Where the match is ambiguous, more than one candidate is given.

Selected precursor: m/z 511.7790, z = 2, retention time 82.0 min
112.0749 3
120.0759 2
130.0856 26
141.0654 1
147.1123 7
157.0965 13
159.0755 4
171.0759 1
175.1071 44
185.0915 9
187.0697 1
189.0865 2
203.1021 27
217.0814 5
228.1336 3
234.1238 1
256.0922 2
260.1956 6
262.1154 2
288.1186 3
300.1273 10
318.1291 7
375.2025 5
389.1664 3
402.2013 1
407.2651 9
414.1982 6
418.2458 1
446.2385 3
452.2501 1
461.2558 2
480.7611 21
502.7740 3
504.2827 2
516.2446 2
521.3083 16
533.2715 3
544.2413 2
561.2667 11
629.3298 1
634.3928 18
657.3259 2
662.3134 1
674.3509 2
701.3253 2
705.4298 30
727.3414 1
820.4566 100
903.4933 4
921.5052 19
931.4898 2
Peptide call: TTDALNFLK (confidence 0.99)
Modifications: none
Calculated mass: 1021.5444 Da
Error: -0.9 ppm
Matched intensity: 81%
Cleavages seen: 8 of 8
Order not shown by the fragments: none
Peak labels:
| m/z | ion |
|---|---|
| 130.0856 | y1-NH3 |
| 147.1123 | y1 |
| 159.0755 | internal DA-CO |
| 175.1071 | a2 |
| 185.0915 | b2-H2O |
| 187.0697 | internal DA |
| 189.0865 | internal TD-CO |
| 203.1021 | b2 |
| 217.0814 | internal TD |
| 228.1336 | internal LN |
| 260.1956 | y2 |
| 288.1186 | internal TDA |
| 318.1291 | b3 |
| 375.2025 | internal LNF |
| 389.1664 | b4 |
| 407.2651 | y3 |
| 414.1982 | internal DALN |
| 446.2385 | internal ALNF |
| 452.2501 | y8-H2O 2+ |
| 461.2558 | y8 2+ |
| 502.7740 | precursor-H2O 2+ |
| 504.2827 | y4-NH3 |
| 521.3083 | y4 |
| 634.3928 | y5 |
| 705.4298 | y6 |
| 820.4566 | y7 |
| 903.4933 | y8-H2O |
| 921.5052 | y8 |

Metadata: Protein digestion was performed with trypsin. Which instrument? LTQ Orbitrap Elite.